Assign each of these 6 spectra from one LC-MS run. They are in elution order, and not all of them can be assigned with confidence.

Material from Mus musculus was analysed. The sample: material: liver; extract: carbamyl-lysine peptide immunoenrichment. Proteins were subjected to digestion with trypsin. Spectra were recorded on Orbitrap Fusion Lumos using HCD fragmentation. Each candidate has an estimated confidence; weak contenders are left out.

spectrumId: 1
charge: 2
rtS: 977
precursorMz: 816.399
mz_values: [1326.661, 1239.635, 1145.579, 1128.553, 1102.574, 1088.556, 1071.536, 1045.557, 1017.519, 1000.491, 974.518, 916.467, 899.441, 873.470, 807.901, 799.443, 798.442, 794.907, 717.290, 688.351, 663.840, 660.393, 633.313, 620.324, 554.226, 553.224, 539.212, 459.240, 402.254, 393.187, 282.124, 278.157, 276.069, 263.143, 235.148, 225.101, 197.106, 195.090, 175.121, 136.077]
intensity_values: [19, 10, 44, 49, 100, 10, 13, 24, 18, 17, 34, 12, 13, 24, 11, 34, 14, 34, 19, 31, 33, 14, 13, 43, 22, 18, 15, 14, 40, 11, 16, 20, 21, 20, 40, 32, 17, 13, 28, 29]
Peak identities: no assignments
What it could be: no confident match

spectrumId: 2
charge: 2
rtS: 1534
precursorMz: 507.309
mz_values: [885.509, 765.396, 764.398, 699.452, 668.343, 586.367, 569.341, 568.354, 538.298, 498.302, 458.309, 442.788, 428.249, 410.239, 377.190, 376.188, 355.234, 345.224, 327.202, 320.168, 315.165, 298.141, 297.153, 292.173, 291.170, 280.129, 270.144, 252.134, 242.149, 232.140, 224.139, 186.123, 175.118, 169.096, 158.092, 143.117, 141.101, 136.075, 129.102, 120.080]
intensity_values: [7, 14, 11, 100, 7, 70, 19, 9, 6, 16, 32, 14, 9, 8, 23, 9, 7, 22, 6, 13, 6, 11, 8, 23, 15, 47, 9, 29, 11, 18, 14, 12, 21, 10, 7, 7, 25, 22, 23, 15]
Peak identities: {"y1 +R": 175.118, "y2 +G": 232.140, "y3 +L": 345.224, "y4 +L": 458.309, "y5 +Q": 586.367, "y6 +I": 699.452, "y7^2 +K[Carbamidomethyl]": 442.788, "b2 +EK[Carbamidomethyl]": 315.165, "b3 +I": 428.249, "y1-NH3": 158.092, "y5-NH3": 569.341, "b2-H2O": 297.153, "b2-NH3": 298.141, "b3-H2O": 410.239, "b4-H2O": 538.298, "b4-NH3^2": 270.144, "parent-H2O^2": 498.302, "int(IQ)": 242.149, "int(IQL)": 355.234}
What it could be:
  EK[Carbamidomethyl]IQLLGR 0.65
  [Carbamidomethyl]-EKIQLLGR 0.10
  another sequence or form 0.25
Positional isomers that this scan does not fully resolve.

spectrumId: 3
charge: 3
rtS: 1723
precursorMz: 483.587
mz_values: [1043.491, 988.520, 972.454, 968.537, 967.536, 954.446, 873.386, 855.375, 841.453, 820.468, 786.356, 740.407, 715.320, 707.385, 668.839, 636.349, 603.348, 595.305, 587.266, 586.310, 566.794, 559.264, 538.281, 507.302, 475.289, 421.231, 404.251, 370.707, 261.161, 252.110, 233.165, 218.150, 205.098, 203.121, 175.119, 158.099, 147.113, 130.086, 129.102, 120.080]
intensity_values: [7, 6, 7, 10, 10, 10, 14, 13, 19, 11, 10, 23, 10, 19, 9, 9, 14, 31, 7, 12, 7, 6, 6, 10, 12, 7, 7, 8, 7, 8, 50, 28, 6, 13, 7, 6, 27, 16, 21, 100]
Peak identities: {"y1 +R": 175.119, "y3 +FK[Carbamidomethyl]": 507.302, "y4 +E": 636.349, "y5 +A": 707.385, "y6 +I": 820.468, "y7 +F": 967.536, "a2": 203.121, "immonium F": 120.080, "y7 isotope": 968.537}
What it could be:
  MVNHFIAEFK[Carbamidomethyl]R 0.75
  another sequence or form 0.25

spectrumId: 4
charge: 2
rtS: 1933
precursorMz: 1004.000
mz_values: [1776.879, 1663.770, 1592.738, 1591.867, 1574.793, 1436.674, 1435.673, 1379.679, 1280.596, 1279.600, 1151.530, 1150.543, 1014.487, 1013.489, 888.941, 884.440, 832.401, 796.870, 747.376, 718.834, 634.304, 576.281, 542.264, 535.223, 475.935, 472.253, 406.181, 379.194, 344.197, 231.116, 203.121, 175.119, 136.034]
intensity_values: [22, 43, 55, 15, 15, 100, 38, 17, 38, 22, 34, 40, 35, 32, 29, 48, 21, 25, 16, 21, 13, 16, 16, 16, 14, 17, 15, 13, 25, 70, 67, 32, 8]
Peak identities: {"y1 +R": 175.119, "y3 +C[Carbamidomethyl]A": 406.181, "y4 +E": 535.223, "y5 +V": 634.304, "y6 +L": 747.376, "y7 +H": 884.440, "y8 +E": 1013.489, "y9 +H": 1150.543, "y10 +E": 1279.600, "y12 +GV": 1435.673, "b2 +MV": 231.116, "b3 +L": 344.197, "b5 +AG": 472.253, "a2": 203.121, "y8 isotope": 1014.487, "y10 isotope": 1280.596, "y12 isotope": 1436.674}
What it could be:
  MVLAGVGVEHEHLVEC[Carbamidomethyl]AR with an M+1 precursor 0.99

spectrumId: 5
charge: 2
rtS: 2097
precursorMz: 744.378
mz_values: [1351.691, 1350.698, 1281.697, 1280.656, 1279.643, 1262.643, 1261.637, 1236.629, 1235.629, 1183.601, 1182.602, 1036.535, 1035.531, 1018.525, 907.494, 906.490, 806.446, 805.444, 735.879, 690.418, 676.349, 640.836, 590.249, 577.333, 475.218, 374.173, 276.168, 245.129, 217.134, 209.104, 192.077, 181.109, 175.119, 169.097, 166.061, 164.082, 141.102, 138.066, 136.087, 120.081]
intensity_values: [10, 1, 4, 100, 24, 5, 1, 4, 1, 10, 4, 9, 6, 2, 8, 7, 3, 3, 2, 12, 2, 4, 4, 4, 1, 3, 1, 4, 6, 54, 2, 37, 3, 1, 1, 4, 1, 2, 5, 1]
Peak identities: {"y1 +R": 175.119, "y2 +T": 276.168, "y5 +STL": 577.333, "y6 +I": 690.418, "y7 +D": 805.444, "y8 +T": 906.490, "y9 +E": 1035.531, "y10 +F": 1182.602, "y11 +P": 1279.643, "y12 +A": 1350.698, "b2 +HA": 209.104, "y11-H2O": 1261.637, "a2": 181.109, "int(AP-CO)": 141.102, "int(AP)": 169.097, "int(PF-CO)": 217.134, "int(PF)": 245.129, "int(PFE)": 374.173, "int(PFET)": 475.218, "int(PFETD)": 590.249, "immonium F": 120.081, "y7 isotope": 806.446, "y8 isotope": 907.494}
What it could be:
  HAPFETDISTLTR 0.99

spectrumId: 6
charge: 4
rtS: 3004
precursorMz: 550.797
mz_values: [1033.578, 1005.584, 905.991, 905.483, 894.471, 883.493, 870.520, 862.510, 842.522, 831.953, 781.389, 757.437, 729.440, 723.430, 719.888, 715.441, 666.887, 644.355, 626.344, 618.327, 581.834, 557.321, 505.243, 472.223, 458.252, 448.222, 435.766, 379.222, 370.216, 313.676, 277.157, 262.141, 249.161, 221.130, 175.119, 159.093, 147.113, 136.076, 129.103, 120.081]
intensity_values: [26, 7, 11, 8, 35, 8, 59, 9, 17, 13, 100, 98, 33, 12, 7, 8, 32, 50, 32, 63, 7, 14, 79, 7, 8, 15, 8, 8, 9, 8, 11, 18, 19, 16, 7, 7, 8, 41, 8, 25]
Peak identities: {"y1 +R": 175.119, "y6": 715.441, "y7 +F": 862.510, "y9^2 +DK[Carbamidomethyl]": 581.834, "y11^2 +GI": 666.887, "y12^2 +I": 723.430, "y14^2 +GC[Carbamidomethyl]": 831.953, "y15^2 +F": 905.483, "immonium F": 120.081, "y15^2 isotope": 905.991}
What it could be:
  AATFFGC[Carbamidomethyl]IGIDK[Carbamidomethyl]FGEILKR 0.35
  another sequence or form 0.65